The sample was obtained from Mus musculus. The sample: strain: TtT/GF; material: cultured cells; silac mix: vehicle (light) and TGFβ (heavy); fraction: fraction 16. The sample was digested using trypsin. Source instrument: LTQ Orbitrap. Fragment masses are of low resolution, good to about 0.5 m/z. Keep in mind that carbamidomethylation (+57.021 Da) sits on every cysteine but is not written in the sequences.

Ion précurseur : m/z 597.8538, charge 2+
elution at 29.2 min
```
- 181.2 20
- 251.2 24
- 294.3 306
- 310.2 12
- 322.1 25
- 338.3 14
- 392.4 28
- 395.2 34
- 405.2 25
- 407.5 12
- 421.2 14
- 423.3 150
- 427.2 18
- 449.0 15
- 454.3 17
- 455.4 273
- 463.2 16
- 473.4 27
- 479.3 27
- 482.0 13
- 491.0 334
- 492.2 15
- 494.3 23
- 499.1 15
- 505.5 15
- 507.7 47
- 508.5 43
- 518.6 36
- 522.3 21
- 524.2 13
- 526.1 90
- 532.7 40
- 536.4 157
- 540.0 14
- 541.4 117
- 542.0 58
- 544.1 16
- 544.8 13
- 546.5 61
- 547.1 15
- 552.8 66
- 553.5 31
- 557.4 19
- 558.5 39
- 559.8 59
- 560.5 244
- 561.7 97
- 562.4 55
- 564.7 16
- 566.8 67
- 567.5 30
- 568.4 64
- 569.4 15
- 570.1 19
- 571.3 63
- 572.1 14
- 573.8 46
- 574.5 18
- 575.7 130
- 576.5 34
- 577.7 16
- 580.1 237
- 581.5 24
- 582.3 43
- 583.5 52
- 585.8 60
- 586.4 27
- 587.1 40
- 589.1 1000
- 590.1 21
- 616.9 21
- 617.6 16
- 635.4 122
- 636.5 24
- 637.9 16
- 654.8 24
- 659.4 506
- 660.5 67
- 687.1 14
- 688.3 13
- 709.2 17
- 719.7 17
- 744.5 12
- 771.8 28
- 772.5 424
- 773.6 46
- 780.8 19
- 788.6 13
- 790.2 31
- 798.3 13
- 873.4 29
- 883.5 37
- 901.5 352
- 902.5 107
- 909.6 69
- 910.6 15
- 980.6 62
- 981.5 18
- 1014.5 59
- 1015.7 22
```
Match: ITAHLVHELR(+6.02)
How sure: 0.99
Other possibilities: none
Modified residues: a heavy SILAC label on R10 | Molecular formula: C47[13C]6H89N17O14 | Calculated mass: 1193.6976 Da | Precursor mass error: -3.8 ppm | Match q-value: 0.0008 | Source protein: 3-ketoacyl-CoA thiolase, mitochondrial (Acaa2, Q8BWT1) | Observed mass: 1193.693 Da | Residues the ladder does not order: H7-E8
What each peak is:
mz,ion
294.3,y2
395.2,a4
423.3,y3 or b4
455.4,y7(2+)
491.0,y8(2+)
536.4,b5
541.4,y9(2+)
560.5,y4
561.7,y4 isotope
589.1,precursor-18(2+)
635.4,b6
636.5,b6 isotope
659.4,y5
660.5,y5 isotope
772.5,y6
773.6,y6 isotope
883.5,b8-18
901.5,b8
902.5,b8 isotope
909.6,y7
910.6,y7 isotope
980.6,y8
981.5,y8 isotope
1014.5,b9
1015.7,b9 isotope